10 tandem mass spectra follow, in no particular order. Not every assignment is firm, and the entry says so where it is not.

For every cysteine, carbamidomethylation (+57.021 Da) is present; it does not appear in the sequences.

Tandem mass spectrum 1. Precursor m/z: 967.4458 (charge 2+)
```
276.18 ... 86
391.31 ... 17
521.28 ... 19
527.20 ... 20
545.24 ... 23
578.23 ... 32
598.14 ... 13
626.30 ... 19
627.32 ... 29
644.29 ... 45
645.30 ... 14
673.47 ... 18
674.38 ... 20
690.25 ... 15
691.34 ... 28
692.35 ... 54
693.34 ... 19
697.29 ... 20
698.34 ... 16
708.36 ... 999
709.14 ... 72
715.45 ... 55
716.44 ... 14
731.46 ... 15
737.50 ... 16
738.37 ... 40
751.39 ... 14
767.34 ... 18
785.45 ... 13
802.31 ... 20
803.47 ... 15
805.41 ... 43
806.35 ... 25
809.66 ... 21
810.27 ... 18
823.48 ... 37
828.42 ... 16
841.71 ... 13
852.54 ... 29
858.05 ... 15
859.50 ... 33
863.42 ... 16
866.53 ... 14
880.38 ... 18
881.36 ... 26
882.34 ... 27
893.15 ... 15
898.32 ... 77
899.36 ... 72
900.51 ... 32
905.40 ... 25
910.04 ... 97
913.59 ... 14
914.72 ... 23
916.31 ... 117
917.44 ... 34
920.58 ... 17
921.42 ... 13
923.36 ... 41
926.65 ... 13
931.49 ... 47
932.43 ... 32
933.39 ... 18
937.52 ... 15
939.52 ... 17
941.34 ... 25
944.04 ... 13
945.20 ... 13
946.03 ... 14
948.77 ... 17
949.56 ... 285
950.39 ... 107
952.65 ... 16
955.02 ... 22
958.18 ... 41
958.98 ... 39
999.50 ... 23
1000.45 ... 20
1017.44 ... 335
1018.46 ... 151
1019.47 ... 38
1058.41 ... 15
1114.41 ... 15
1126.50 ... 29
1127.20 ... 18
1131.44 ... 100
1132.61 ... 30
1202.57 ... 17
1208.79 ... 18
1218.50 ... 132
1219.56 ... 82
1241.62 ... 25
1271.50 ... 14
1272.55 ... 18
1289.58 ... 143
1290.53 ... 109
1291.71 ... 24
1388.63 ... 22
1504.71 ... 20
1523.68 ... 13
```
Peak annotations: no assignments
Putative peptide: unassigned

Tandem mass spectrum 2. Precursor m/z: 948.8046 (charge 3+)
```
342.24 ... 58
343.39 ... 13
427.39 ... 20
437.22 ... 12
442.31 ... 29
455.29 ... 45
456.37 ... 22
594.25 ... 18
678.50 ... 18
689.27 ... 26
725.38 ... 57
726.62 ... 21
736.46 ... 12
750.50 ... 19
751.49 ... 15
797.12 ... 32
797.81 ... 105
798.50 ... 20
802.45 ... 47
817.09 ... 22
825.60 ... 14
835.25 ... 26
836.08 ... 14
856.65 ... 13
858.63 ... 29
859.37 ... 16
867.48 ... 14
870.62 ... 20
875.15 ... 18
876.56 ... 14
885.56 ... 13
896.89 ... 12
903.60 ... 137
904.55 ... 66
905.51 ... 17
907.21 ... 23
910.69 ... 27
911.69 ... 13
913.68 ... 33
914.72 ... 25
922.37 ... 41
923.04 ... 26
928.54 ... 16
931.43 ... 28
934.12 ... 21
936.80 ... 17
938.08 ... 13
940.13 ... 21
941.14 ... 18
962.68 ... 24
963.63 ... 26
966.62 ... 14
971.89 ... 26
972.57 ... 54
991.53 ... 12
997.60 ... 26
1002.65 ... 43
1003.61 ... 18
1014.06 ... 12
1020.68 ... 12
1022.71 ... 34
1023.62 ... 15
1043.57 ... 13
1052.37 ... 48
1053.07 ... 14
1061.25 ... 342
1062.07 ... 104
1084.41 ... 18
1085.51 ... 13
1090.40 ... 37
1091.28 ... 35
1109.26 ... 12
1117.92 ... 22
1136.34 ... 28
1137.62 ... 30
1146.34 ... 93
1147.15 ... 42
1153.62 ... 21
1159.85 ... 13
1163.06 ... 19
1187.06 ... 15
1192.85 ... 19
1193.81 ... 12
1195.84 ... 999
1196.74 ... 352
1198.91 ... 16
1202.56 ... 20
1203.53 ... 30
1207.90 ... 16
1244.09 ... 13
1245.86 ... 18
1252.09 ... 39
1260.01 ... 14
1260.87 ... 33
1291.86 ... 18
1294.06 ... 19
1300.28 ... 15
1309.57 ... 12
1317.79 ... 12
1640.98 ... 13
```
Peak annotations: no assignments
Putative peptide: no peptide assigned

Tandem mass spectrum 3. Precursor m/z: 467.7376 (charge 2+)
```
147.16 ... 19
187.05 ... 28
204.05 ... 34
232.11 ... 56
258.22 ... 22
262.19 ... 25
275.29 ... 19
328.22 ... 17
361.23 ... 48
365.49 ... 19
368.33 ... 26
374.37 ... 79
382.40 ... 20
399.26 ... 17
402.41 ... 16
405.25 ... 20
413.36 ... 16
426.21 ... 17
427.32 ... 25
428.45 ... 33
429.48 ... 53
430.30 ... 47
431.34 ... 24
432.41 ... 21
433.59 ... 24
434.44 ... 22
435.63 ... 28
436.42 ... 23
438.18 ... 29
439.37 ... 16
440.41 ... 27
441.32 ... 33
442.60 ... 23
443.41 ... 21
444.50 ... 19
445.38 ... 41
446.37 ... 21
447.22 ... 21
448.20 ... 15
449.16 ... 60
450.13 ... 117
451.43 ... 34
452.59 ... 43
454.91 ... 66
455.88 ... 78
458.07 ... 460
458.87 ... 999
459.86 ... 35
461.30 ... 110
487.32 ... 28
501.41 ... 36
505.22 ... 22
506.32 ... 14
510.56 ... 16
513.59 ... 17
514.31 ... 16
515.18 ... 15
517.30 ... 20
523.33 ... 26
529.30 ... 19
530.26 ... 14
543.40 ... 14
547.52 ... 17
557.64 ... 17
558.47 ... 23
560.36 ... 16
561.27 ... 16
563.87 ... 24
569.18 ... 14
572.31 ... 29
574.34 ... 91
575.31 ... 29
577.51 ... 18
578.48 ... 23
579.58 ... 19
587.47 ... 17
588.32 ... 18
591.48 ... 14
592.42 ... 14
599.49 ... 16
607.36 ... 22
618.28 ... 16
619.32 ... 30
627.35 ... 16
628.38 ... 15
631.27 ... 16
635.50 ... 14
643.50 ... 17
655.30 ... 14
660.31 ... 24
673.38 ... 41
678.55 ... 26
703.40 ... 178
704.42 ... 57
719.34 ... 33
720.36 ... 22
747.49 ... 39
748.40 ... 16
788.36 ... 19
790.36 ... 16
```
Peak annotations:
374.37,y3+ +VQK
487.32,y4+ +L
574.34,y5+ +S
703.40,y6+ +E
232.11,b2+ +CA
361.23,b3+ +E
660.31,b6+ +SLV
258.22,y2-NH3+
204.05,a2+
458.87,prec-H2O++
575.31,y5+ M+1
704.42,y6+ M+1
Putative peptide: CAESLVQK (0.80)

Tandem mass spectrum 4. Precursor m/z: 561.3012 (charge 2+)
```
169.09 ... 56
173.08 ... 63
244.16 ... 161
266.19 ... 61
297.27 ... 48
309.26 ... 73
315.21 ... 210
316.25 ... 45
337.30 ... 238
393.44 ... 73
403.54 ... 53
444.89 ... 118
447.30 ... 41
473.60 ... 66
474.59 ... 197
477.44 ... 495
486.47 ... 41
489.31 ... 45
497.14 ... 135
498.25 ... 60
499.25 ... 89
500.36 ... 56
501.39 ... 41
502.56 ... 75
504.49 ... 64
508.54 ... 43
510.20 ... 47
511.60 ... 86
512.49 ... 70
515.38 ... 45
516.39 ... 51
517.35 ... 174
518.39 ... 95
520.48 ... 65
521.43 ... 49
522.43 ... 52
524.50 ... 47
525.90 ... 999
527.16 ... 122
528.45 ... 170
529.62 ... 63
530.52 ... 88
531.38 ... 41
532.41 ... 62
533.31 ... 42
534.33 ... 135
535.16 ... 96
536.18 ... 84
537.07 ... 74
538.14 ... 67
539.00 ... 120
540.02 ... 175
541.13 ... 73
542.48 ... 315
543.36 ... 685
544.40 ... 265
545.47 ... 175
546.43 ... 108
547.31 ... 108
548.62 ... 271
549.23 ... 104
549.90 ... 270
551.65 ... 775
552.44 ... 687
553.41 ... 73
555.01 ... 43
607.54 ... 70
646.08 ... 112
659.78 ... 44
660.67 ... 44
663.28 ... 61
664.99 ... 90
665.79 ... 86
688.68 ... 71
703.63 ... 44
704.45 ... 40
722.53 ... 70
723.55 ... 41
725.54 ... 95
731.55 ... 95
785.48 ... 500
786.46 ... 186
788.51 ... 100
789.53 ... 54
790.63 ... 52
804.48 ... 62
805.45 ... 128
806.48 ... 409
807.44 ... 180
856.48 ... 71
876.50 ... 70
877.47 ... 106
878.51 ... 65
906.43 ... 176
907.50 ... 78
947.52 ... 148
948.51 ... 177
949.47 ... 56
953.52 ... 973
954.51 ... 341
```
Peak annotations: no assignments
Putative peptide: none found

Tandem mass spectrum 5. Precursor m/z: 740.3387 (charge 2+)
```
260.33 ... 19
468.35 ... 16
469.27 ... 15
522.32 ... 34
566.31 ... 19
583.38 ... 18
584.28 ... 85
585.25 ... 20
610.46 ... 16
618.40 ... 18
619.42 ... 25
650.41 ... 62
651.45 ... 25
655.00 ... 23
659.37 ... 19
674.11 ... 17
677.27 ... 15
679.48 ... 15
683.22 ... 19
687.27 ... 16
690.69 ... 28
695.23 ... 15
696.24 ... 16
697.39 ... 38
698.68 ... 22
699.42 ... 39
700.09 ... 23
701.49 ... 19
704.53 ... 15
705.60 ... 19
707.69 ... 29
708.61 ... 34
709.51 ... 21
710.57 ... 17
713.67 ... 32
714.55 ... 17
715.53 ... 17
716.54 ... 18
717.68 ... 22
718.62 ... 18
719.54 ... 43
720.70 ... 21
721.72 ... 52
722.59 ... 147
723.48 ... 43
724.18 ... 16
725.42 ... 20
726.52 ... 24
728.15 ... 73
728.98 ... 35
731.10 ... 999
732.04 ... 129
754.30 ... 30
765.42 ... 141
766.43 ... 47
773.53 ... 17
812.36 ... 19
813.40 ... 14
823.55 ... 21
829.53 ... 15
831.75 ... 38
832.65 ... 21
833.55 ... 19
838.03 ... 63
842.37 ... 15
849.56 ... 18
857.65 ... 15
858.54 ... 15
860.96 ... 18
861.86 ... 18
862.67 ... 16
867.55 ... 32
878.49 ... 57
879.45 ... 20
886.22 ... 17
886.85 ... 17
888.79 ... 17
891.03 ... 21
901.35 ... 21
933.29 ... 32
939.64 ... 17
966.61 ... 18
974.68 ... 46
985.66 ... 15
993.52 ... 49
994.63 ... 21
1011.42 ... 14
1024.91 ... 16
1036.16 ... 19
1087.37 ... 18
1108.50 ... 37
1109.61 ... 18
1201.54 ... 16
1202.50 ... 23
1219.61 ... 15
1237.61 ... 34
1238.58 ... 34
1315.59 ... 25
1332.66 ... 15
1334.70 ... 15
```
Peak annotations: no assignments
Putative peptide: not identified

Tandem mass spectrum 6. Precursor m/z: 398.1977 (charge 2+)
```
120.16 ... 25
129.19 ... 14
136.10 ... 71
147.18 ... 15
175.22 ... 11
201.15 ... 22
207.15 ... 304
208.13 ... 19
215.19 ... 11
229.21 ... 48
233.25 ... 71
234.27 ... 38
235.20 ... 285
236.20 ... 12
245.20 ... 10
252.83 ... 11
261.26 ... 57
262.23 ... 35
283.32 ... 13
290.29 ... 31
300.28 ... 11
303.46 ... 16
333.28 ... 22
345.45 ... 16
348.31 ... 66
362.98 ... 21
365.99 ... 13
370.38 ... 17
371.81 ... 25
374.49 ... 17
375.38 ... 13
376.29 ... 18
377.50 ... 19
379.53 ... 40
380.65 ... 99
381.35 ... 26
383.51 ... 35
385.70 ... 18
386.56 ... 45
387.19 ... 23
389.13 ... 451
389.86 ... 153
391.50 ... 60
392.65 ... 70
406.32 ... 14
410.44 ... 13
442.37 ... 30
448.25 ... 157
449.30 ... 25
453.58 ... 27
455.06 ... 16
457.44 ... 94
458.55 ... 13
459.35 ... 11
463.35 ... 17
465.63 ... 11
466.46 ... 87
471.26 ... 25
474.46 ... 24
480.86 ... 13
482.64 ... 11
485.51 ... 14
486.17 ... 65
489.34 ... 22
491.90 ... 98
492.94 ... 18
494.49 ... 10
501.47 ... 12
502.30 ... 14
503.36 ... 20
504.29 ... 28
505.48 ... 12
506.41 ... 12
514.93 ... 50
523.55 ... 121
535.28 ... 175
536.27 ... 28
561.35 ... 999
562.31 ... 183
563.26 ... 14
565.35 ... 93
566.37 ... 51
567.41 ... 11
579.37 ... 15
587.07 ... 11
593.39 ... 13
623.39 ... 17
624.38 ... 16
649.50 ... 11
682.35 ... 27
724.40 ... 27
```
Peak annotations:
333.28,y3+ +ADK
448.25,y4+ +D
561.35,y5+ +L
724.40,y6+ +Y
235.20,b2+ +AY
348.31,b3+ +L
207.15,a2+
389.13,prec-H2O++
136.10,imm(Y)
449.30,y4+ M+1
562.31,y5+ M+1
Putative peptide: AYLDADK (0.75)

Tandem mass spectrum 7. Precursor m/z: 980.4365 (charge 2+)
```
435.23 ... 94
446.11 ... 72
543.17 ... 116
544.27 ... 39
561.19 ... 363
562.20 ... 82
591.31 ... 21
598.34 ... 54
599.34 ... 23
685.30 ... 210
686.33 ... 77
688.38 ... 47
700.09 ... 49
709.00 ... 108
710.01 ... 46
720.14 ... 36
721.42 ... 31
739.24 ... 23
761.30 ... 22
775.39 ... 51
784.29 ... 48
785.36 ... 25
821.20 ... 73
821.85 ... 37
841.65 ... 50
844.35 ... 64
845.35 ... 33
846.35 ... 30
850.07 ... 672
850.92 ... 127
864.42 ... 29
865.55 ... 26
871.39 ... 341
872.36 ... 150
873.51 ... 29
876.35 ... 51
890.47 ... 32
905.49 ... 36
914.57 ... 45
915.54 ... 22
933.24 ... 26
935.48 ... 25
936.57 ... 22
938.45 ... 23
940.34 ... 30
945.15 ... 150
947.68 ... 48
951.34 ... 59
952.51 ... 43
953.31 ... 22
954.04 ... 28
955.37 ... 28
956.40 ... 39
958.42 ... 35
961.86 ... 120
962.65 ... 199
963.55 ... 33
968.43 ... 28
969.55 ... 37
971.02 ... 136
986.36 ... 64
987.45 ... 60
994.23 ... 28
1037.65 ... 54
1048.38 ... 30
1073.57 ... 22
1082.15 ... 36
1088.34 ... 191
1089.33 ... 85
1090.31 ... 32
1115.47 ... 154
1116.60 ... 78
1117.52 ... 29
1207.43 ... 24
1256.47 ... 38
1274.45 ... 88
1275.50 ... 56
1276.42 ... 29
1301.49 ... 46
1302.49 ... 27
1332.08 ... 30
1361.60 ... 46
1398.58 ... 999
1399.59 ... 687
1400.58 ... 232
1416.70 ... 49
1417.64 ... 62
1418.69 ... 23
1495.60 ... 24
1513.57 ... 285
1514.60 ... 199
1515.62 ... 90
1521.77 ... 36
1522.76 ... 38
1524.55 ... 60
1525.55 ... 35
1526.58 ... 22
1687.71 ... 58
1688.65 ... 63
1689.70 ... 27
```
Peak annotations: no assignments
Putative peptide: not identified

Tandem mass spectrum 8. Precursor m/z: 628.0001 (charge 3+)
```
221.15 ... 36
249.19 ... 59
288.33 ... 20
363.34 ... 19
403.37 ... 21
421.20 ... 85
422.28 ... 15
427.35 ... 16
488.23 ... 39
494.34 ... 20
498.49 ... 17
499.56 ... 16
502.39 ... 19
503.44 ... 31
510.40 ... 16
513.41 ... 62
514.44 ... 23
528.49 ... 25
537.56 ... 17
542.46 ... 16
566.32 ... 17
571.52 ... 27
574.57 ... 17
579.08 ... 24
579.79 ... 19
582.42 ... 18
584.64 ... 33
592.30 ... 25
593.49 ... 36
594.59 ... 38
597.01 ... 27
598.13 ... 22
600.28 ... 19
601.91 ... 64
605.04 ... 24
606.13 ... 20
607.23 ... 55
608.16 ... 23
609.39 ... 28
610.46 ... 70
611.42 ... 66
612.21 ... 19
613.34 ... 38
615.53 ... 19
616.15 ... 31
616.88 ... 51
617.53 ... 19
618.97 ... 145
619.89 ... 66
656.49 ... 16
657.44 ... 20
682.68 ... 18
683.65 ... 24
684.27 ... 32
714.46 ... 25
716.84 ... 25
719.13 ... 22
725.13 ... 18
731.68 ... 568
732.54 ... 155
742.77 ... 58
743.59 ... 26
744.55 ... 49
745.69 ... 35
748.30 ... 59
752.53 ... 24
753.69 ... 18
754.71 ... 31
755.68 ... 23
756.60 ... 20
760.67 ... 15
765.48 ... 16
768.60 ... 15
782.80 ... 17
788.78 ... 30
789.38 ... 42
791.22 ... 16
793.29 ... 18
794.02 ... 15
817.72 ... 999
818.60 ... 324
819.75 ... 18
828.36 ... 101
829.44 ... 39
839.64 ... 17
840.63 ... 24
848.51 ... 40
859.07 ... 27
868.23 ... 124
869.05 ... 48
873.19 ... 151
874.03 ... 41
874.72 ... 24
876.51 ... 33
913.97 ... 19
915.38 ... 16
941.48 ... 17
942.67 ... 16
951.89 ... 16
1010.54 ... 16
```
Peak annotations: no assignments
Putative peptide: unidentified

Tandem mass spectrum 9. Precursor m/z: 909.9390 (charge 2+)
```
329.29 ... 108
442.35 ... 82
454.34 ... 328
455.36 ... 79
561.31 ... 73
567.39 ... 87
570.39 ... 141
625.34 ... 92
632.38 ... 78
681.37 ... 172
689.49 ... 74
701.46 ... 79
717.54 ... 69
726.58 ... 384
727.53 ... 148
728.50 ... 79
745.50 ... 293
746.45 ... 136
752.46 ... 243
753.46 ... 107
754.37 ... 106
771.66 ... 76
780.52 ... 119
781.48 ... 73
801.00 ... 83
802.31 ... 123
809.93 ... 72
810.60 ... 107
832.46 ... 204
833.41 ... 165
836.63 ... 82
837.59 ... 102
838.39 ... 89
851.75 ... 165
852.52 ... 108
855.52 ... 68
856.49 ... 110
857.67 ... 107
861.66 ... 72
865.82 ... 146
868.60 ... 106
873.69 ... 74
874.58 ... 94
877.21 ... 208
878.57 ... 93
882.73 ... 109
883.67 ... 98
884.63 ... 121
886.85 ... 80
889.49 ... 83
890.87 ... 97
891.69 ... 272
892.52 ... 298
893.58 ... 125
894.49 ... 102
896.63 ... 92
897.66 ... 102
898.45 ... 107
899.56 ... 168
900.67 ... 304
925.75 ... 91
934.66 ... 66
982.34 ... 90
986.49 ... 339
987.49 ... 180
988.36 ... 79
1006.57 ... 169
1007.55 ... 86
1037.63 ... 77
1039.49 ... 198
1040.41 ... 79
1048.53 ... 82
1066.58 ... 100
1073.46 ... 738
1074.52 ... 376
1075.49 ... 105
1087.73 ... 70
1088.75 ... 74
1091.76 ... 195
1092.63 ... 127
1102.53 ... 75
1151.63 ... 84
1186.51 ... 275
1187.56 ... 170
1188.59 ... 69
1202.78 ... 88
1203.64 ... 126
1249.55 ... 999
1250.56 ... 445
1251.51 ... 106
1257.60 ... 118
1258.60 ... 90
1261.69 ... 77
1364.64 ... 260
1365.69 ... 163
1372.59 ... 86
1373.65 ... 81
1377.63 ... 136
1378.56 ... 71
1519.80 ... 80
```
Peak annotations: no assignments
Putative peptide: none found

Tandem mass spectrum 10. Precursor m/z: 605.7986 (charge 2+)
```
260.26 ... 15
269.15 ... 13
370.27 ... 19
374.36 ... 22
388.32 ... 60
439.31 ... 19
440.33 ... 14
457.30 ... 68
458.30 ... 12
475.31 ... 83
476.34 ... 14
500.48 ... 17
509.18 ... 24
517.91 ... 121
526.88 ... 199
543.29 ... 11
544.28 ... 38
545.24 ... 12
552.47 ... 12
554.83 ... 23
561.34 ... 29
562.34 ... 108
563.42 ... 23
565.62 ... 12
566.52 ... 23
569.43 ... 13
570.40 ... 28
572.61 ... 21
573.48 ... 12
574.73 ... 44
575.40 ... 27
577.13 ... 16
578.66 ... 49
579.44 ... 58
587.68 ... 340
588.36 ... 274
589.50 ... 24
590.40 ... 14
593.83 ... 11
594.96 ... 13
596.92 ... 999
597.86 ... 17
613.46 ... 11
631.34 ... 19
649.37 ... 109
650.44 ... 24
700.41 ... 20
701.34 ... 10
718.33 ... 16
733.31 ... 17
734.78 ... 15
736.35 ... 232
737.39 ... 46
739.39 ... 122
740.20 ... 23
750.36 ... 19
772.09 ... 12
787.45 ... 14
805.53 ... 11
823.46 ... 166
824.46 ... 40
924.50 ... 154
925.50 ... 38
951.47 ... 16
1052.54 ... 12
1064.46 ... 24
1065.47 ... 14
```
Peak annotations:
924.50,y8+
526.88,y10++ +AG
457.30,b6+
544.28,b7+ +S
1064.46,b11+
649.37,y5-H2O+
736.35,y6-H2O+
517.91,y10-H2O++
596.92,prec-H2O++
458.30,b6+ M+1
545.24,b7+ M+1
925.50,y8+ M+1
1065.47,b11+ M+1
Putative peptide: GTAGVASDYELK (0.75)

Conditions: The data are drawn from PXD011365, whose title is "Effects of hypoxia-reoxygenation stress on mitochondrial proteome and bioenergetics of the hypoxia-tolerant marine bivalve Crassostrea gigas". The specimen is from Magallana gigas. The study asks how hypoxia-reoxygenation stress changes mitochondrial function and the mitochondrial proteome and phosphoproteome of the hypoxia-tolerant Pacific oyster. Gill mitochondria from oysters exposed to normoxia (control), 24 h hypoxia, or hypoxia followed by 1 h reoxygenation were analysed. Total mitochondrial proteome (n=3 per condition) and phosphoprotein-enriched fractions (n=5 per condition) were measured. Proteins were subjected to digestion with trypsin. MS2 resolution: low (0.5 m/z tolerance).